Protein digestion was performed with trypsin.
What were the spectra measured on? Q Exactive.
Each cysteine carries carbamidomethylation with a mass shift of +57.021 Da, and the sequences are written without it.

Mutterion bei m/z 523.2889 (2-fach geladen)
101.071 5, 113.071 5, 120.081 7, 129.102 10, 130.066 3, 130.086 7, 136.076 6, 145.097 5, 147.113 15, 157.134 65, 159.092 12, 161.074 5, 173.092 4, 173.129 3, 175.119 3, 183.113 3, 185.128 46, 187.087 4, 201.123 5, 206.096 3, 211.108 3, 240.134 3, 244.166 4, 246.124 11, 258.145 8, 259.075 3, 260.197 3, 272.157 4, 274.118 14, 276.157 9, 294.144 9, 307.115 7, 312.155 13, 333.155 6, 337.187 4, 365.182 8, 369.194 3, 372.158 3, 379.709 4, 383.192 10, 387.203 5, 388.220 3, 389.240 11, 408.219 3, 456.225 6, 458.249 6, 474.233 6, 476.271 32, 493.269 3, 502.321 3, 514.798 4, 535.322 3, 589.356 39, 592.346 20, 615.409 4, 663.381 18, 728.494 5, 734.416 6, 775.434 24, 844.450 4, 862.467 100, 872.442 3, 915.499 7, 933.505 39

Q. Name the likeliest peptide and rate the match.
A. (-17.03)-QVTAAGFQLK
Confidence: 99%
Also possible: none

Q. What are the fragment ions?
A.
- y1, 147.113
- y2, 260.197
- y4, 535.322
- y5, 592.346
- y6, 663.381
- y7, 734.416
- b2, 211.108
- b3, 312.155
- b4, 383.192
- y1-18, 129.102
- y1-17, 130.086
- b3-18, 294.144
- b4-18, 365.182
- a2, 183.113
- imm Q, 101.071
- imm F, 120.081

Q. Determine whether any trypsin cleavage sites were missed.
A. Missed cleavages: none.

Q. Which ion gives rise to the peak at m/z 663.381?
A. You are looking at y6 at m/z 663.381, which corresponds to the last 6 residues (AGFQLK), charge 1+.

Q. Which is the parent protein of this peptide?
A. Regulatory, FmdB family domain protein (C7S16_2913, A0AAW9D3R6, Burkholderia thailandensis), residues 24 to 33.

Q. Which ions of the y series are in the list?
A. y1, y2, y4, y5, y6 and y7.